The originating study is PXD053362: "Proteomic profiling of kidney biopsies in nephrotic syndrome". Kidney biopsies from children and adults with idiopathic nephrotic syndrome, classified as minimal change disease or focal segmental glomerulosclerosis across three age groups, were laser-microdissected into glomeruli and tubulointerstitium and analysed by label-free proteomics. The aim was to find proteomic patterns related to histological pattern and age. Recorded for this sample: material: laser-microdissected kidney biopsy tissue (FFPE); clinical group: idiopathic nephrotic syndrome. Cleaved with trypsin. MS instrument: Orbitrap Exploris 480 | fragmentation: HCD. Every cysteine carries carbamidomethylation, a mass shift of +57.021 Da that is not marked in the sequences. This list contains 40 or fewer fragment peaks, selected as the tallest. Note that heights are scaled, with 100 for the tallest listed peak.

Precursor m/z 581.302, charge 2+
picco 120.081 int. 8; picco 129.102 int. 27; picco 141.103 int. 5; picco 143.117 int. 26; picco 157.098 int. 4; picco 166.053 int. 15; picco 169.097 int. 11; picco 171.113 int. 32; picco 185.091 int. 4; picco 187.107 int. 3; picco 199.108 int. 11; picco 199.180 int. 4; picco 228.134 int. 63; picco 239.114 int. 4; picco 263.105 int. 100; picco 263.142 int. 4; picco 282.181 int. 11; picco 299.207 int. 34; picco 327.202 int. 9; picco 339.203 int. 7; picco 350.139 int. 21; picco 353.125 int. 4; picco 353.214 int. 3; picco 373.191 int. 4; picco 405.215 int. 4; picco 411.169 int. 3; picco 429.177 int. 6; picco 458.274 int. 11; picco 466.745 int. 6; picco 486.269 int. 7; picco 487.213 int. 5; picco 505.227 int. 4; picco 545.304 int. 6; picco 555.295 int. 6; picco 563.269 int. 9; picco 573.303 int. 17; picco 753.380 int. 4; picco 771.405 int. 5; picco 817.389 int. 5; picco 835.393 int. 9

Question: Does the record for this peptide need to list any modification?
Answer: Yes. Mods: oxidation on M12.

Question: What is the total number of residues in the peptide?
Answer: Length: 12 residues.

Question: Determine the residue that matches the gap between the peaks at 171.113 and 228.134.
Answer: The spacing of 57.021 matches glycine (G), whose residue mass is 57.021.

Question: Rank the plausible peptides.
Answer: AVGVPALGFSPM[Oxidation] - 90%; else AVGVPALGFSP[Oxidation]M - 5%

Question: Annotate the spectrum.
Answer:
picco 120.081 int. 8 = imm F; picco 129.102 int. 27 = internal VG-CO; picco 141.103 int. 5 = internal PA-CO; picco 143.117 int. 26 = a2; picco 157.098 int. 4 = internal VG; picco 166.053 int. 15 = y1; picco 169.097 int. 11 = internal PA; picco 171.113 int. 32 = b2; picco 185.091 int. 4 = internal SP; picco 187.107 int. 3 = n/a; picco 199.108 int. 11 = y2-CH4SO; picco 199.180 int. 4 = n/a; picco 228.134 int. 63 = b3; picco 239.114 int. 4 = n/a; picco 263.105 int. 100 = y2; picco 263.142 int. 4 = n/a; picco 282.181 int. 11 = internal PAL; picco 299.207 int. 34 = a4; picco 327.202 int. 9 = b4; picco 339.203 int. 7 = internal PALG; picco 350.139 int. 21 = y3; picco 353.125 int. 4 = n/a; picco 353.214 int. 3 = n/a; picco 373.191 int. 4 = n/a; picco 405.215 int. 4 = internal LGFS; picco 411.169 int. 3 = n/a; picco 429.177 int. 6 = n/a; picco 458.274 int. 11 = n/a; picco 466.745 int. 6 = n/a; picco 486.269 int. 7 = internal PALGF; picco 487.213 int. 5 = n/a; picco 505.227 int. 4 = n/a; picco 545.304 int. 6 = n/a; picco 555.295 int. 6 = n/a; picco 563.269 int. 9 = n/a; picco 573.303 int. 17 = internal PALGFS; picco 753.380 int. 4 = n/a; picco 771.405 int. 5 = y8-CH4SO; picco 817.389 int. 5 = y8-H2O; picco 835.393 int. 9 = y8

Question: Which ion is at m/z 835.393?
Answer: The annotation at m/z 835.393 is y8, which stands for the last 8 residues (PALGFSPM), charge 1+.

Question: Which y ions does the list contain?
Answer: y1, y2, y3 and y8.